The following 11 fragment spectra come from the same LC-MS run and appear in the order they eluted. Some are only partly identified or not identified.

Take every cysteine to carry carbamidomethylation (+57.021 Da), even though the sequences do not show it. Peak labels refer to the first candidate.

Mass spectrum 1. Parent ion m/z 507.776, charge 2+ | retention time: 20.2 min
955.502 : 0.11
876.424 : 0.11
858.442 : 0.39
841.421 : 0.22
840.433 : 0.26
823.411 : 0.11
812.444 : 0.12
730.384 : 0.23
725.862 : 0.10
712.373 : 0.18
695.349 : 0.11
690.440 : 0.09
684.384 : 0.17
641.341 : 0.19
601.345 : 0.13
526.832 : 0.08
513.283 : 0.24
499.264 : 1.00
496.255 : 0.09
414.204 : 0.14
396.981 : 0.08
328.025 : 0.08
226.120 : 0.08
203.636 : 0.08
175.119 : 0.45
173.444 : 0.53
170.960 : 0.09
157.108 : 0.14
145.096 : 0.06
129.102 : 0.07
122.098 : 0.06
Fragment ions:
prec-NH3++: 499.264
y_1: 175.119
y_7: 858.442
b_7: 840.433
b_4: 513.283
y_6: 730.384
y_7-NH3: 841.421
b_5: 641.341
b_6: 712.373
y_1-H2O: 157.108
b_3: 414.204
y_5: 601.345
b_6-NH3: 695.349
b_7-NH3: 823.411
b_4-NH3: 496.255
Matches:
1) RQEVQAQR	very strong, 99%
Molecular formula: C40H71N17O14; Protein's organism: Mus musculus

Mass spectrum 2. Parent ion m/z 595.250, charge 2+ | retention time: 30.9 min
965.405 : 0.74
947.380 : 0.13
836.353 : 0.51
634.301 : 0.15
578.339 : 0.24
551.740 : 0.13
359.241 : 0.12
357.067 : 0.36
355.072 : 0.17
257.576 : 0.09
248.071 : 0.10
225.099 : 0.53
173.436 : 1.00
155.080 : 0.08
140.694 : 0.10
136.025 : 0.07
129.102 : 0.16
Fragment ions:
y_8: 965.405
b_2: 225.099
y_7: 836.353
y_5: 634.301
y_9++: 551.740
y_3: 359.241
Matches:
1) SHESDCDALR	very strong, 99%
Molecular formula: C45H72N16O20S; Protein's organism: Mus musculus

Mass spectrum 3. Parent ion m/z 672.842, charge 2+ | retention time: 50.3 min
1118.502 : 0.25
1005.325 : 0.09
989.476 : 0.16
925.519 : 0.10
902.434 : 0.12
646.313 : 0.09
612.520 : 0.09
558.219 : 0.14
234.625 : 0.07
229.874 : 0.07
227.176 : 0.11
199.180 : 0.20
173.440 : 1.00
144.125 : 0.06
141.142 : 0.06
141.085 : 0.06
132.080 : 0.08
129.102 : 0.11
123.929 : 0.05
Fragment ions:
y_9: 1118.502
a_2: 199.180
y_8: 989.476
y_7: 902.434
b_2: 227.176
y_5: 646.313
Matches:
1) IIESQQDEINR	strong, 90%
Molecular formula: C55H93N17O22; Protein's organism: Mus musculus

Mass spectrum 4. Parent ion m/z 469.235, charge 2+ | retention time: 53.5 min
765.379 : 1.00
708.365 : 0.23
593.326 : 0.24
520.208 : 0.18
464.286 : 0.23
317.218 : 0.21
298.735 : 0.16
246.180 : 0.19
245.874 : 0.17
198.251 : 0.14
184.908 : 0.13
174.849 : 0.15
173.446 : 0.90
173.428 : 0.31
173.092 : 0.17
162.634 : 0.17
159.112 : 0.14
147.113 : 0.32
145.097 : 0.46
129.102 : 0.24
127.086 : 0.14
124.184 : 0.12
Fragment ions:
y_7: 765.379
a_2: 145.097
y_1: 147.113
y_1-H2O: 129.102
y_5: 593.326
y_4: 464.286
y_6: 708.365
y_3: 317.218
y_2: 246.180
b_2: 173.092
Matches:
1) ATGDEFAVK	very strong, 99%
Molecular formula: C41H64N10O15; Protein's organism: Mus musculus

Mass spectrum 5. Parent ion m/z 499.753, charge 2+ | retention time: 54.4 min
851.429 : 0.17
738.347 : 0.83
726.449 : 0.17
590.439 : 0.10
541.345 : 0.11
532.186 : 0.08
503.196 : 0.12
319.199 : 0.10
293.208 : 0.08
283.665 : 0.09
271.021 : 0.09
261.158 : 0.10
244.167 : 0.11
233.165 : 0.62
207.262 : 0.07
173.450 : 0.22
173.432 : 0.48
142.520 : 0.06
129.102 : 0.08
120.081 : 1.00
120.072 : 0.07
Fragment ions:
imm(F): 120.081
y_7: 738.347
a_2: 233.165
y_8: 851.429
y_3: 319.199
b_2: 261.158
y_1-H2O: 129.102
Matches:
1) FLSSMNTAK	strong, 90%
Molecular formula: C43H71N11O14S; Protein's organism: Mus musculus

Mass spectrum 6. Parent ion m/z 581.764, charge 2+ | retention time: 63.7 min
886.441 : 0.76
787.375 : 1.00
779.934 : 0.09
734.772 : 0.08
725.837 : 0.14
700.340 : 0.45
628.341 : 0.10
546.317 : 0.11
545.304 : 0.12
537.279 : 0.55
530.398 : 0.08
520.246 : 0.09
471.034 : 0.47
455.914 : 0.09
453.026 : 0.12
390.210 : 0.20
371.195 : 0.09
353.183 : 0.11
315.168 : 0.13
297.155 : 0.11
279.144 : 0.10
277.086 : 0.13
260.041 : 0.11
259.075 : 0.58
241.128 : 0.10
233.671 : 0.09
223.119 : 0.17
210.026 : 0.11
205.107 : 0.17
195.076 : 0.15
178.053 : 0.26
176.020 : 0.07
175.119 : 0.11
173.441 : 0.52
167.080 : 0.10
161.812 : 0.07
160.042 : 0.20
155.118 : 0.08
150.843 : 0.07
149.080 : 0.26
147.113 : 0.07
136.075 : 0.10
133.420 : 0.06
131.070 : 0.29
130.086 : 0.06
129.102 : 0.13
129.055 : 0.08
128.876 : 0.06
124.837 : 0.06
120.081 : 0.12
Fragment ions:
y_6: 787.375
y_7: 886.441
b_2-H2O: 259.075
y_4: 537.279
y_5: 700.340
y_3: 390.210
b_2: 277.086
imm(F): 120.081
y_1: 175.119
imm(Y): 136.075
Matches:
1) EM[Oxidation]VSYFSQR	very strong, 99%
Molecular formula: C50H75N13O17S; Protein's organism: Mus musculus

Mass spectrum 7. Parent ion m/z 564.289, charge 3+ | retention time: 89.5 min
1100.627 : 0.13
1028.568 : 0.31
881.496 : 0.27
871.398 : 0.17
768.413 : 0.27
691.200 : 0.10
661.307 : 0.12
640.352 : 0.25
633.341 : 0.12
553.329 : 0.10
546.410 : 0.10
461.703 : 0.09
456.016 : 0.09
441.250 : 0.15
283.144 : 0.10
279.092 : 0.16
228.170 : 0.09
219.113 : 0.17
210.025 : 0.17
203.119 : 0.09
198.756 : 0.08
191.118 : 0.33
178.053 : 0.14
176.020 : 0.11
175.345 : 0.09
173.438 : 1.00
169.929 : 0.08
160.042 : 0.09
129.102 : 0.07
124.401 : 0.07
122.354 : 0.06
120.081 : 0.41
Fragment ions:
imm(F): 120.081
a_2: 191.118
y_8: 1028.568
y_6: 768.413
y_7: 881.496
y_5: 640.352
b_2: 219.113
y_7++: 441.250
y_4: 553.329
Matches:
1) AFMNQAFLQSHIQR	strong, 90%
Molecular formula: C75H115N23O20S; Protein's organism: Mus musculus

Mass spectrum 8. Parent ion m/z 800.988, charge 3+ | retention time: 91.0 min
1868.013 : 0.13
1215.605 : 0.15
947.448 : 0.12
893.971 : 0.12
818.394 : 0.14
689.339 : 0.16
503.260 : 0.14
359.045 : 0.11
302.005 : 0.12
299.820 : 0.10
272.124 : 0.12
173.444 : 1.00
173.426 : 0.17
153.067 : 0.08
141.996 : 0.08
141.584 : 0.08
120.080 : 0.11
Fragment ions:
y_5: 689.339
y_4: 503.260
y_6: 818.394
imm(F): 120.080
Matches:
1) ETQDSGSGNDDGGFSEEWEAQR	weak, 60%
2) other	weak, 40%

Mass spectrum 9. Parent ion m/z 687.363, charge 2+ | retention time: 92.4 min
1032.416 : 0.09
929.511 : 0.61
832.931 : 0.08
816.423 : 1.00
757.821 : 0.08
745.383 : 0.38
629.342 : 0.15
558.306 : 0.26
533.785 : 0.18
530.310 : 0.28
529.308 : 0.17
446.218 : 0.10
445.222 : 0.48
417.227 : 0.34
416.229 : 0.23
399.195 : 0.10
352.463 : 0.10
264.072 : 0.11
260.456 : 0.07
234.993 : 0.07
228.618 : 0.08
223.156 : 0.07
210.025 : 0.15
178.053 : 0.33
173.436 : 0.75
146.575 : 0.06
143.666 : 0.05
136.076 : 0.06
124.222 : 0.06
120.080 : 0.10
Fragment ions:
y_8: 816.423
y_9: 929.511
b_4: 445.222
y_7: 745.383
a_4: 417.227
a_5: 530.310
b_5: 558.306
y_4: 416.229
y_10++: 533.785
y_5: 529.308
b_6: 629.342
y_4-NH3: 399.195
Matches:
1) [Gln->pyro-Glu]-QPVHLASELPSGR	very strong, 99%
Molecular formula: C60H96N18O19; Protein's organism: Mus musculus

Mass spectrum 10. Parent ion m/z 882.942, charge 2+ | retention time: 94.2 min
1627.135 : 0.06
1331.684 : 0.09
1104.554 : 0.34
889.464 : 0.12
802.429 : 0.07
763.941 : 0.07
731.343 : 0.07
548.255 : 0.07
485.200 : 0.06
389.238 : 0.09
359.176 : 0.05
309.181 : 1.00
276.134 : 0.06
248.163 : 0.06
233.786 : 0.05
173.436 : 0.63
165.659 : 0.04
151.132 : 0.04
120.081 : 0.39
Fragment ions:
imm(F): 120.081
y_10: 1104.554
y_8: 889.464
y_12: 1331.684
y_3: 389.238
b_7-NH3: 731.343
y_7: 802.429
b_5: 548.255
Matches:
1) ASFQNLSQSEANVLEK	strong, 90%
Molecular formula: C75H121N21O28; Protein's organism: Mus musculus

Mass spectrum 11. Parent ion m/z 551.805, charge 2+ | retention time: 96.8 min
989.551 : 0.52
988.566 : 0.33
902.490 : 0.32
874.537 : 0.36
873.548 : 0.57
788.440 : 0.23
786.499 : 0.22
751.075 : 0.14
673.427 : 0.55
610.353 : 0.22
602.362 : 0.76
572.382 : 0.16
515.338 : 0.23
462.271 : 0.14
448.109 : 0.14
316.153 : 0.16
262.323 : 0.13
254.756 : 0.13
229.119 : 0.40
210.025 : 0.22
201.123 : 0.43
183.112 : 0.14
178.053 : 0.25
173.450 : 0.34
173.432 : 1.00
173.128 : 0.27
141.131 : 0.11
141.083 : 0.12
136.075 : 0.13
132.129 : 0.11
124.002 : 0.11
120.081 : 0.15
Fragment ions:
y_5: 602.362
b_2: 201.123
y_7: 902.490
a_2: 173.128
y_4: 515.338
y_6: 788.440
b_2-H2O: 183.112
Matches:
1) LSNWSLLNR	very strong, 99%
Molecular formula: C49H79N15O14; Protein's organism: Mus musculus

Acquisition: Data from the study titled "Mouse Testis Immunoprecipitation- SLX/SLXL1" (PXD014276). Biological source: Mus musculus. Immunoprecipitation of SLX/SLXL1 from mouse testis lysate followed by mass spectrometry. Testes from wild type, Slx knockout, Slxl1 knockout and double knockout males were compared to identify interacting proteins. The sample: material: testis lysate; treatment: SLX/SLXL1 antibody immunoprecipitation. The peptides come from proteins digested with trypsin. Spectra were acquired by HCD fragmentation.